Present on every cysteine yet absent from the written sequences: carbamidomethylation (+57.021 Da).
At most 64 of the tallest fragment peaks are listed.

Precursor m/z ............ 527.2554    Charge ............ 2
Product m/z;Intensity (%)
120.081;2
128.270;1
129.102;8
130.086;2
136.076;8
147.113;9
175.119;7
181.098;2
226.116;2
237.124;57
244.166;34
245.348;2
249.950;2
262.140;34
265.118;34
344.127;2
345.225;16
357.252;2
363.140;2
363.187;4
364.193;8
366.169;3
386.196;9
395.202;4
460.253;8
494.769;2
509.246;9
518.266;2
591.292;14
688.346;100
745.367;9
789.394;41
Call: TYTPMDIGR
Confidence: 0.99
Chemical formula: C45H72N12O15S
Precursor mass error: +0.2 ppm
Cleavages seen: 6 of 8
Neutral mass: 1052.496 Da
Identified fragments:
m/z 175.119: y1
m/z 345.225: y3
m/z 460.253: y4
m/z 591.292: y5
m/z 688.346: y6
m/z 789.394: y7
m/z 395.202: y7++
m/z 265.118: b2
m/z 366.169: b3
m/z 386.196: y7-H2O++
m/z 237.124: a2
m/z 344.127: PMD internal
m/z 136.076: imm. Y

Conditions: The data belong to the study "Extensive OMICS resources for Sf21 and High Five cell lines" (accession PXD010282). Organisms in this study: Spodoptera frugiperda and Trichoplusia ni. The sample: strain: High Five; material: cells; extract: tryptic peptides, high pH reversed-phase prefractionated; method: MaxQuant Andromeda peak list, HCD FTMS. The digesting enzyme was trypsin. Fragments with a clear isotope pattern were recalculated as singly charged ions.